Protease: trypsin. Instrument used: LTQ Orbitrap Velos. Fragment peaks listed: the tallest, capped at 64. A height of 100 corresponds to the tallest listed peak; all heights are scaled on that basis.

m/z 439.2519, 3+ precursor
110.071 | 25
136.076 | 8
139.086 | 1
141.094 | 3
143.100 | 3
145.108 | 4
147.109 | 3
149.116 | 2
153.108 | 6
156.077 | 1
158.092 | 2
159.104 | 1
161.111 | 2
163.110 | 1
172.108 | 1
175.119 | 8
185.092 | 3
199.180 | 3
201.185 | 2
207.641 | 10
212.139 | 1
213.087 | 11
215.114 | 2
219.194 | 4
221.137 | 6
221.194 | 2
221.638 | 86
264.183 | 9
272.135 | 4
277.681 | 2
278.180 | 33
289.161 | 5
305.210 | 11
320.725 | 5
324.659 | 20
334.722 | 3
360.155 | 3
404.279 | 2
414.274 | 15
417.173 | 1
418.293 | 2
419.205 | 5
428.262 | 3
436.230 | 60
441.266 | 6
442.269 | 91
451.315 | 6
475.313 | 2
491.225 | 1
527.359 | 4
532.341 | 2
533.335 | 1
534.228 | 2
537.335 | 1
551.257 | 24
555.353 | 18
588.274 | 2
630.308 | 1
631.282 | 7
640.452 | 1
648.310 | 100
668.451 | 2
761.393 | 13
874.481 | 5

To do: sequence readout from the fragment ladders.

At charge 3+, a precursor m/z of 439.2519 gives a neutral mass of 1314.734 Da.

Starting from water plus a proton (19.018), the y series reads from the C-terminus:
y1 175.119: +156.101 = R
y(n) 289.161: +114.042 = a gap consistent with N, or G + G
y(n) 436.230: +147.069 = F
y(n) 551.257: +115.027 = D
y(n) 648.310: +97.053 = P
y(n) 761.393: +113.083 = L/I
y(n) 874.481: +113.088 = L/I
From the end of the y ladder to the whole peptide (MH+): 441.26 = H with the terminal +304.21

b fragments, read from the N-terminus, starting with one proton (1.007):
b1 442.269: +441.262 = H with the terminal +304.21
b2 555.353: +113.084 = L/I
b3 668.451: +113.098 = L/I

These steps get as far as (itraq8)-HLLPDF(114.042 Da)R, leaving the gaps open. Each L may be isoleucine.

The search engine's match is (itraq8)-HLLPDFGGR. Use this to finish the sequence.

Gap 114.042 -> GG (114.043)
Whole peptide: calculated 1314.735 Da, measured 1314.734.

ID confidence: very high, 99%
Peaks accounted for: [(110.071, "immonium H"), (158.092, "y1-NH3+"), (175.119, "y1+"), (185.092, "internal PD-CO"), (213.087, "internal PD"), (215.114, "y2-NH3+"), (221.638, "b1++"), (272.135, "y3-NH3+"), (278.180, "b2++"), (289.161, "y3+"), (305.210, "cleaved tag"), (324.659, "y6++"), (334.722, "b3++"), (360.155, "internal PDF"), (414.274, "a1+"), (417.173, "internal PDFG"), (419.205, "y4-NH3+"), (436.230, "y4+"), (442.269, "b1+"), (527.359, "a2+"), (534.228, "y5-NH3+"), (537.335, "b2-H2O+"), (551.257, "y5+"), (555.353, "b2+"), (630.308, "y6-H2O+"), (631.282, "y6-NH3+"), (640.452, "a3+"), (648.310, "y6+"), (668.451, "b3+"), (761.393, "y7+"), (874.481, "y8+")]